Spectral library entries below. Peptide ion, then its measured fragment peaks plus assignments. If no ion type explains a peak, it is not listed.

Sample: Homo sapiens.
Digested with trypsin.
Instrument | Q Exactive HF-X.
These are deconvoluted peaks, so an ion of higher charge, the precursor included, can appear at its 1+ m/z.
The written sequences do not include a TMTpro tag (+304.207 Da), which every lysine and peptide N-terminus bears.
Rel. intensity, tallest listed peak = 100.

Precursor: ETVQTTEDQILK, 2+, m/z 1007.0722
305.21 <25> <tag ion>
406.26 <12> <a1+>
434.26 <55> <b1+>
451.32 <100> <y1+>
507.31 <4> <a2+>
517.29 <5> <b2-H2O+>
535.31 <47> <b2+>
564.40 <62> <y2+>
606.38 <17> <a3+>
616.36 <10> <b3-H2O+>
634.37 <50> <b3+>
677.49 <21> <y3+>
734.44 <7> <a4+>
762.43 <58> <b4+>
788.52 <15> <y4-NH3+>
805.55 <32> <y4+>
845.47 <5> <b5-H2O+>
863.48 <22> <b5+>
920.57 <18> <y5+>
946.52 <13> <b6-H2O+>
964.53 <12> <b6+>
1049.62 <8> <y6+>
1075.56 <6> <b7-H2O+>
1093.57 <17> <b7+>
1150.67 <13> <y7+>
1208.60 <46> <b8+>
1251.71 <18> <y8+>
1308.66 <8> <a9+>
1318.64 <6> <b9-H2O+>
1336.66 <44> <b9+>
1362.75 <5> <y9-NH3+>
1379.77 <12> <y9+>
1449.74 <27> <b10+>
1478.84 <6> <y10+>
1562.82 <17> <b11+>
1579.88 <5> <y11+>
2013.14 <69> <parent+>
Posterior probability: 99%

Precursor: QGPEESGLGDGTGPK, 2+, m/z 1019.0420
305.21 <39> <tag ion>
356.15 <5> <internal-PEE>
405.28 <22> <a1+>
433.27 <95> <b1+>
451.32 <33> <y1+>
490.30 <34> <b2+>
548.37 <64> <y2+>
605.39 <73> <y3+>
688.39 <9> <a4+>
706.44 <21> <y4+>
716.39 <26> <b4+>
745.45 <9> <y5-H2O+>
763.46 <98> <y5+>
817.44 <11> <a5+>
845.43 <36> <b5+>
878.49 <13> <y6+>
904.47 <5> <a6+>
914.45 <5> <b6-H2O+>
932.47 <20> <b6+>
935.51 <41> <y7+>
971.47 <4> <b7-H2O+>
989.49 <26> <b7+>
1048.60 <9> <y8+>
1074.58 <15> <a8+>
1102.57 <26> <b8+>
1105.62 <22> <y9+>
1159.59 <9> <b9+>
1192.65 <26> <y10+>
1274.62 <61> <b10+>
1303.68 <5> <y11-H2O+>
1331.64 <7> <b11+>
1432.69 <14> <b12+>
1489.71 <12> <b13+>
1547.79 <11> <y13+>
1587.80 <5> <y14-NH3+>
1604.81 <27> <y14+>
2037.07 <100> <parent+>
Posterior probability: 99%